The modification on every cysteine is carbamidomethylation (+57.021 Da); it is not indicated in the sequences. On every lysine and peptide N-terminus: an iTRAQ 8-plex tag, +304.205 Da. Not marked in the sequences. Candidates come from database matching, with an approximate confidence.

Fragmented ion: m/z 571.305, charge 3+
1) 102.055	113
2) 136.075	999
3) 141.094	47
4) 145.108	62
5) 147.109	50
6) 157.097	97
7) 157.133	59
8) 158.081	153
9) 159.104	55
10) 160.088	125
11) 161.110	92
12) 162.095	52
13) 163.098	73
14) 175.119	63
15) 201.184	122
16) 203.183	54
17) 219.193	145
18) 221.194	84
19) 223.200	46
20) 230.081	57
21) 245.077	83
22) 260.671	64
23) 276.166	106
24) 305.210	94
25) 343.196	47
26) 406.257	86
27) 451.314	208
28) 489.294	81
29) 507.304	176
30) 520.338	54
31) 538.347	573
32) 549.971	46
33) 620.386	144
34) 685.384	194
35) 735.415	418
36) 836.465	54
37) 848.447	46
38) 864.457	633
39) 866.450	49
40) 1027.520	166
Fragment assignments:
451.314  y(1) +K
538.347  y(2) +S
685.384  y(3) +M[Oxidation]
343.196  y(3)^2
848.447  y(4) +Y
406.257  b(1) +T
507.304  b(2) +T
620.386  b(3) +L
735.415  b(4) +D
864.457  b(5) +E
1027.520  b(6) +Y
520.338  y(2)-H2O
260.671  y(2)-H2O^2
489.294  b(2)-H2O
836.465  a(5)
549.971  precursor-CH4SO^3
245.077  int DE
102.055  imm(E)
136.075  imm(Y)
305.210  intact tag
Ranked matches:
#1 TTLDEYM[Oxidation]SK, high
Elemental formula: C60[13C]14H122N16[15N]2O25S; Share of listed intensity explained: 73%; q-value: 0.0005; Protein's organism: Phaeodactylum tricornutum; Residues whose order the peaks leave open: none

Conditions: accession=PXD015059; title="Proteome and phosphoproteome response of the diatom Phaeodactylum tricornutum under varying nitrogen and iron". Sample organism: Phaeodactylum tricornutum. Experimental condition: material: cells. The sample was digested using trypsin. Run on LTQ Orbitrap Velos.